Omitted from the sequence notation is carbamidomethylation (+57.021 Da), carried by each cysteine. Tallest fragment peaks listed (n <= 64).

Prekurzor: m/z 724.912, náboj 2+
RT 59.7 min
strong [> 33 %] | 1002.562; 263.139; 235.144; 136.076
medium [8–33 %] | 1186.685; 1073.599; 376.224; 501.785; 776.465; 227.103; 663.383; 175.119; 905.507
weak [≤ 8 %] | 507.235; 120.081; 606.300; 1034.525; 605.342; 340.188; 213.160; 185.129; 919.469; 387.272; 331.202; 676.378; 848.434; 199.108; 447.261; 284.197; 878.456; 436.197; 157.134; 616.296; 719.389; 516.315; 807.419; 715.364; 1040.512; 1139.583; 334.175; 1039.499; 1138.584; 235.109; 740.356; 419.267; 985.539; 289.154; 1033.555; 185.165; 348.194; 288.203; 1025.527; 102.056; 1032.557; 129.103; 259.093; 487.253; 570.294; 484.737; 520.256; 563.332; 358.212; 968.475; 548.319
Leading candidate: YVLAPEIFEVLR
Match probability: 0.99
Molecular formula: C70H109N15O18
Intensity explained: 84%
Backbone bonds with an ion: 10 of 11
Precursor neutral mass: 1447.809 Da
Order not shown by the fragments: Y1-V2
Annotated peaks: 175.119: y1, 288.203: y2, 387.272: y3, 516.315: y4, 663.383: y5, 776.465: y6, 905.507: y7, 1002.562: y8, 501.785: y8 2+, 1073.599: y9, 1186.685: y10, 263.139: b2, 376.224: b3, 447.261: b4, 985.539: y8-NH3, 358.212: b3-H2O, 235.144: a2, 419.267: a4, 157.134: int LA-CO, 185.129: int LA, 185.165: int VL-CO, 199.108: int PE-CO, 213.160: int VL, 227.103: int PE, 284.197: int VLA, 340.188: int PEI, 487.253: int PEIF, 616.296: int PEIFE, 715.364: int PEIFEV, 102.056: imm. E, 120.081: imm. F, 136.076: imm. Y
Another precursor seems to contribute: KEDAGPAALDAVLAELVATCR (3+), giving 436.197: y3, 507.235: y4, 606.300: y5, 719.389: y6, 740.356: b8, 848.434: y7, 919.469: y8, 968.475: b10, 1032.557: y9, 1039.499: b11

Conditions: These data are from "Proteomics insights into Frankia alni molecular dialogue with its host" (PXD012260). This sample is of Frankia alni ACN14a origin. Conditions of this sample: strain: ACN14a. For digestion, trypsin was used. The mass spectrometer was Q Exactive.